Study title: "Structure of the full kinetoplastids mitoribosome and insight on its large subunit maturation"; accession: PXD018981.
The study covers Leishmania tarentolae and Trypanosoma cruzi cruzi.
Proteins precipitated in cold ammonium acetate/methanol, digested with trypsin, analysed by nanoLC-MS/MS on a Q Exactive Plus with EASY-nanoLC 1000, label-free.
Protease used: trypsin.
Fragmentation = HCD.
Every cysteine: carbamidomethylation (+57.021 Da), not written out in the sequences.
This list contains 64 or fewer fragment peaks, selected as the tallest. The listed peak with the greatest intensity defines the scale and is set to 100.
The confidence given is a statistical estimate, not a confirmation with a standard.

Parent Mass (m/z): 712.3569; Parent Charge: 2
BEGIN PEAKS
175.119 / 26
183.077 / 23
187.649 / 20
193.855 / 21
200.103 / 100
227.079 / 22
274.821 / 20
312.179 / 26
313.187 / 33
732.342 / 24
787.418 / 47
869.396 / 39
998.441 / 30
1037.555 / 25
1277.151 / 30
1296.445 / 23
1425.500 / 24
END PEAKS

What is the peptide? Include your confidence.
AQLLEHYQEHR
Conf.: 0.99

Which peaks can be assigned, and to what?
175.119 [y(1)] | 183.077 [b(2)-NH3] | 200.103 [b(2)] | 312.179 [y(2)] | 313.187 [b(3)] | 732.342 [y(5)] | 869.396 [y(6)] | 998.441 [y(7)]

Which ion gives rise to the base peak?
Ion: b(2). m/z: 200.103. Corresponds to the first 2 residues (AQ), charge 1+.

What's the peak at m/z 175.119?
m/z 175.119 is assigned as y(1), that is, the last residue (R), charge 1+.